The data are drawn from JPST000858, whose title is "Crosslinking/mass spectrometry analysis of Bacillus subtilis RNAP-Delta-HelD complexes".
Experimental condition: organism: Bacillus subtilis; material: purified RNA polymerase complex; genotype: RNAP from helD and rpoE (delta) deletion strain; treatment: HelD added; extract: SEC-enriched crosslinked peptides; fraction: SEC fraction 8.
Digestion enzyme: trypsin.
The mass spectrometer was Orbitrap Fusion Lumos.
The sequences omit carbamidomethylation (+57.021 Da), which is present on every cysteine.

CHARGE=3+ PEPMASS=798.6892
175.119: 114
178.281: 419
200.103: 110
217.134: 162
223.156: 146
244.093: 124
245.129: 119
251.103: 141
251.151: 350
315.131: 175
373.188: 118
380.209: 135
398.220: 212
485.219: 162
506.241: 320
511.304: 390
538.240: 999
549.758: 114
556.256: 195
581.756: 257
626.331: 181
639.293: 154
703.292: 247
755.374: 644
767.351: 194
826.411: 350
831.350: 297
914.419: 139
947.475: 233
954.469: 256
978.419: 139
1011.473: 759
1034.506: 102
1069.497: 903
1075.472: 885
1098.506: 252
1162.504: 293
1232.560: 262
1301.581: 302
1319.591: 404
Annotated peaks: 175.119 -> y1, 485.219 -> y3, 556.256 -> y4, 703.292 -> y5, 831.350 -> y6, 978.419 -> y7, 1075.472 -> y8, 538.240 -> y8²⁺, 1162.504 -> y9, 581.756 -> y9²⁺, 251.151 -> b2, 398.220 -> b3, 511.304 -> b4, 626.331 -> b5, 755.374 -> b6, 826.411 -> b7, 954.469 -> b8, 1069.497 -> b9, 1232.560 -> b10, 1319.591 -> b11, 639.293 -> y5-CH4SO, 767.351 -> y6-CH4SO, 914.419 -> y7-CH4SO, 1011.473 -> y8-CH4SO, 506.241 -> y8-CH4SO²⁺, 1098.506 -> y9-CH4SO, 549.758 -> y9-CH4SO²⁺, 380.209 -> b3-H2O, 1301.581 -> b11-H2O, 223.156 -> a2, 200.103 -> internal-AQ, 217.134 -> internal-PF-CO, 244.093 -> internal-QD, 245.129 -> internal-PF, 251.103 -> internal-YS, 315.131 -> internal-AQD, 373.188 -> internal-PFQ
ID: HLFIDEAQDYSPFQM(+15.99)AYM(+15.99)R
ID confidence: 99%
Not ruled out: none in contention
Modifications: oxidation on M15 and oxidation on M18; Monoisotopic mass: 2393.0457 Da; Error: +0.0 ppm; Intensity explained: 94%; Bonds covered: 16 of 18; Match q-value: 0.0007; Order not shown by the fragments: H1-L2, Y17-M18